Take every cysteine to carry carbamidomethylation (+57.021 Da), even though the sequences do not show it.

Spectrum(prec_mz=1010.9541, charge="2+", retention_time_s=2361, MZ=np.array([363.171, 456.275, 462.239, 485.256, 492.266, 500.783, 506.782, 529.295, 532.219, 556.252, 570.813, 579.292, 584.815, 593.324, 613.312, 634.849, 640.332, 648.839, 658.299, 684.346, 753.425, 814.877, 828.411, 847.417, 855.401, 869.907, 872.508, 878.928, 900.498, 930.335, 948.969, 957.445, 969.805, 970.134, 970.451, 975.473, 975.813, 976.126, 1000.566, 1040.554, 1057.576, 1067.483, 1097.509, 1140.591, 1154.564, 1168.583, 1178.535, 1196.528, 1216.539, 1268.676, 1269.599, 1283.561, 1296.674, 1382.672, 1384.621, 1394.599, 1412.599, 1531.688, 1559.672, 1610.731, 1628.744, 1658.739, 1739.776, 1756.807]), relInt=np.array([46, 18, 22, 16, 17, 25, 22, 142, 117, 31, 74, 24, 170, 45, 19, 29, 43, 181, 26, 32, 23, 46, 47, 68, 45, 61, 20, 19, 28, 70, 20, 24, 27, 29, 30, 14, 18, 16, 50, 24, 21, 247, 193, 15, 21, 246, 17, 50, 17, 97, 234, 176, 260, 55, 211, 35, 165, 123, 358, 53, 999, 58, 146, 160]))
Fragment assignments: y5 579.292, y7 +FE 855.401, y9 +PD 1067.483, y10 +E 1196.528, y11 +S 1283.561, y12 +E 1412.599, y13 +F 1559.672, y14 +V 1658.739, b3 +TFN 363.171, b4 +V 462.239, y12-H2O 1394.599
Hits:
#1 TFNVFESEPDFESPYGR (prob. 99%)
Modified residues: none; Chemical formula: C92H125N21O31; Mass error: +4.3 ppm; Explained intensity: 21%; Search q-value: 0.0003

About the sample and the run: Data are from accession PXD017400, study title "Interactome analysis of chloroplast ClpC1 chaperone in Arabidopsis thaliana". This sample is of Arabidopsis thaliana origin. Recorded for this sample: material: rosette leaf, StrepTactin affinity eluate. Protease: trypsin. The mass spectrometer was Q Exactive.